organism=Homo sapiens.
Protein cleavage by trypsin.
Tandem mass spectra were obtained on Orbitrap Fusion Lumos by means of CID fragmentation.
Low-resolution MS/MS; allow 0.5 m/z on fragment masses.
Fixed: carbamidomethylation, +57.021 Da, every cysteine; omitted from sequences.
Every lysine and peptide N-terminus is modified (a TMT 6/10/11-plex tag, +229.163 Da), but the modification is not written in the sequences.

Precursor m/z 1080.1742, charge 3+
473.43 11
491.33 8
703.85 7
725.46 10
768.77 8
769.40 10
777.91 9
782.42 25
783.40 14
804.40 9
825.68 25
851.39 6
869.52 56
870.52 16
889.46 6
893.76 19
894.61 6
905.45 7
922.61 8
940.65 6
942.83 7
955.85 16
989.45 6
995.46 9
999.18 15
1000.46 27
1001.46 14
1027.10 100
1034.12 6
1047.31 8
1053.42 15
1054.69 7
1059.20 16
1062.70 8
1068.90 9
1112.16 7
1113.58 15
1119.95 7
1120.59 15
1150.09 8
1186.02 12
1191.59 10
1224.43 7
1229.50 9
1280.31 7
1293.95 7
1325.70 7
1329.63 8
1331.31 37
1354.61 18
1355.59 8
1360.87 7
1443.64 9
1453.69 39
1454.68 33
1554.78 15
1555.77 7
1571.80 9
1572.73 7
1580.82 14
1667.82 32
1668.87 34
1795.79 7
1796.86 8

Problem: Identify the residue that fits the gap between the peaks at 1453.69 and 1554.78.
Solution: Gap 101.09: threonine (T), residue mass 101.05.

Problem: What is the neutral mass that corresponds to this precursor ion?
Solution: The value is 3237.501 Da, the product of (m/z − 1.00728) and 3.

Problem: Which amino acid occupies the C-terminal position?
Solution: Lysine, K.

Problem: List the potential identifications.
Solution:
  GEDLCANDSYVTIQNSELMSGSM(ox)DK | almost certain, 99%

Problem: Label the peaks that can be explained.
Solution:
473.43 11 n/a
491.33 8 y2
703.85 7 n/a
725.46 10 y4
768.77 8 n/a
769.40 10 n/a
777.91 9 n/a
782.42 25 y5
783.40 14 y5 M+1
804.40 9 b5
825.68 25 b13-H2O++
851.39 6 y6-H2O
869.52 56 y6
870.52 16 y6 M+1
889.46 6 b14-H2O++
893.76 19 y14++
894.61 6 n/a
905.45 7 n/a
922.61 8 n/a
940.65 6 n/a
942.83 7 n/a
955.85 16 b15++
989.45 6 b7
995.46 9 n/a
999.18 15 b16++
1000.46 27 y7
1001.46 14 y7 M+1
1027.10 100 n/a
1034.12 6 n/a
1047.31 8 n/a
1053.42 15 n/a
1054.69 7 b17-H2O++
1059.20 16 y17-H2O++
1062.70 8 n/a
1068.90 9 n/a
1112.16 7 n/a
1113.58 15 y8
1119.95 7 b18++
1120.59 15 n/a
1150.09 8 n/a
1186.02 12 b19++
1191.59 10 b9
1224.43 7 n/a
1229.50 9 b20++
1280.31 7 n/a
1293.95 7 n/a
1325.70 7 n/a
1329.63 8 y10
1331.31 37 n/a
1354.61 18 b10 or y22++
1355.59 8 n/a
1360.87 7 n/a
1443.64 9 y11
1453.69 39 b11
1454.68 33 b11 M+1
1554.78 15 b12
1555.77 7 b12 M+1
1571.80 9 y12
1572.73 7 y12 M+1
1580.82 14 n/a
1667.82 32 b13
1668.87 34 b13 M+1
1795.79 7 b14
1796.86 8 b14 M+1